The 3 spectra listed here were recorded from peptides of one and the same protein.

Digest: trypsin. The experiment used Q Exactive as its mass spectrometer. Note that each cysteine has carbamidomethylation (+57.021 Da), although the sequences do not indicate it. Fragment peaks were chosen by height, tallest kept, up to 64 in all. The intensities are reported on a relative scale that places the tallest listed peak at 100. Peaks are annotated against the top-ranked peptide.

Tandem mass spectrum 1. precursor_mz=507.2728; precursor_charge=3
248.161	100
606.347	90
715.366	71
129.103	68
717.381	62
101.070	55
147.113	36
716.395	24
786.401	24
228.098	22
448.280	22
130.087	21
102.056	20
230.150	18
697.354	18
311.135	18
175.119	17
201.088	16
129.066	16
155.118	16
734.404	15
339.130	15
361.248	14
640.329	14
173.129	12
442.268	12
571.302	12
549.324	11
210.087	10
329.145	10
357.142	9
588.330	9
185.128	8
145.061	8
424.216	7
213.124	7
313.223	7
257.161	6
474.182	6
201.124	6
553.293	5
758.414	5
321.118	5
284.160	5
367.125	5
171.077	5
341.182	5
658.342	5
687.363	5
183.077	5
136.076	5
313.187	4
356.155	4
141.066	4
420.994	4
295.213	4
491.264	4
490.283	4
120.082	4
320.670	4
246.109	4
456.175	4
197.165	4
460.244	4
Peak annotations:
- 147.113: y1
- 248.161: y2
- 361.248: y3
- 448.280: y4
- 549.324: y5
- 606.347: y6
- 734.404: y7
- 313.223: b3
- 442.268: b4
- 571.302: b5
- 658.342: b6
- 715.366: b7
- 786.401: b8
- 129.103: y1-H2O
- 130.087: y1-NH3
- 230.150: y2-H2O
- 588.330: y6-H2O
- 716.395: y7-H2O
- 717.381: y7-NH3
- 295.213: b3-H2O
- 213.124: b4-NH3++
- 553.293: b5-H2O
- 640.329: b6-H2O
- 320.670: b6-H2O++
- 697.354: b7-H2O
- 129.066: int(GA)
- 145.061: int(SG)
- 173.129: int(SI-CO)
- 183.077: int(AE-H2O)
- 185.128: int(LA)
- 201.088: int(AE)
- 201.124: int(SI)
- 228.098: int(GTS-H2O)
- 246.109: int(GTS)
- 101.070: imm. Q
- 102.056: imm. E
Assignment: KLAEESGAQGTSITK - very strong

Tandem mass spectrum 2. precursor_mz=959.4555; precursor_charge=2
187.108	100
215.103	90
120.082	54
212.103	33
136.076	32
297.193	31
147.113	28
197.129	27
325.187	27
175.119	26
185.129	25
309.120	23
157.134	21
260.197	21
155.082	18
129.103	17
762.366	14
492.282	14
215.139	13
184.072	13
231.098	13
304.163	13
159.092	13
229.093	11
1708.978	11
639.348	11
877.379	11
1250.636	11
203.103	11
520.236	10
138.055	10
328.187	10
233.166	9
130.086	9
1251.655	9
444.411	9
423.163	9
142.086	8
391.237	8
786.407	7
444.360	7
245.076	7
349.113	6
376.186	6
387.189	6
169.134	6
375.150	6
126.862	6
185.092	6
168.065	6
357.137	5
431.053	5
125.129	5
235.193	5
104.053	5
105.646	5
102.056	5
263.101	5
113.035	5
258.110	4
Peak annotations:
- 147.113: y1
- 260.197: y2
- 391.237: y3
- 492.282: y4
- 639.348: y5
- 215.103: b2
- 328.187: b3
- 129.103: y1-H2O
- 130.086: y1-NH3
- 187.108: a2
- 102.056: imm. E
- 104.053: imm. M
- 120.082: imm. F
- 159.092: imm. W
Assignment: DVLTEADDSWFFTMLK - very strong

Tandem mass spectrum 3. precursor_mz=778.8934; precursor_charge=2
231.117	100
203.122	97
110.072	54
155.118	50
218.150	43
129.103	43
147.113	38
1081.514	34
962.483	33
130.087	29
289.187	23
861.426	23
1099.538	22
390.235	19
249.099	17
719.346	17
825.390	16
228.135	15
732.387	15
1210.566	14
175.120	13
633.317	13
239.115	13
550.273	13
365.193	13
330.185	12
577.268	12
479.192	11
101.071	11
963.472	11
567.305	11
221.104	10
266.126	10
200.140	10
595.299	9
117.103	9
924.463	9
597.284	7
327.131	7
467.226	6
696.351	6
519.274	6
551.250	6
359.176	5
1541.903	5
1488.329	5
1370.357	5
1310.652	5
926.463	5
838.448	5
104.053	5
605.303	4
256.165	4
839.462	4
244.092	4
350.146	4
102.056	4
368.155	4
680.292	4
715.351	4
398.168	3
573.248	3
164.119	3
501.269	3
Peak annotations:
- 147.113: y1
- 218.150: y2
- 289.187: y3
- 390.235: y4
- 519.274: y5
- 633.317: y6
- 732.387: y7
- 861.426: y8
- 962.483: y9
- 1099.538: y10
- 550.273: y10++
- 231.117: b2
- 330.185: b3
- 595.299: b5
- 696.351: b6
- 825.390: b7
- 924.463: b8
- 129.103: y1-H2O
- 130.087: y1-NH3
- 200.140: y2-H2O
- 501.269: y5-H2O
- 715.351: y7-NH3
- 1081.514: y10-H2O
- 1210.566: y11-NH3
- 605.303: y11-H2O++
- 203.122: a2
- 567.305: a5
- 221.104: int(HT-H2O)
- 228.135: int(VQ)
- 239.115: int(HT)
- 244.092: int(NE)
- 266.126: int(QH)
- 350.146: int(HTE-H2O)
- 359.176: int(MVQ)
- 365.193: int(VQH)
- 368.155: int(HTE)
- 467.226: int(HTEV)
- 101.071: imm. Q
- 102.056: imm. E
- 104.053: imm. M
- 110.072: imm. H
Assignment: VMVQHTEVNETAAK - very strong

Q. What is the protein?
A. Methyl-accepting transducer domain-containing protein (HMPREF9195_01972, A0AA87NPC6, Treponema medium).

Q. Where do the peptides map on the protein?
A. DVLTEADDSWFFTMLK (128-143), VMVQHTEVNETAAK (399-412), KLAEESGAQGTSITK (537-551).

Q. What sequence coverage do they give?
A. Covered residues: 45/691 (7%).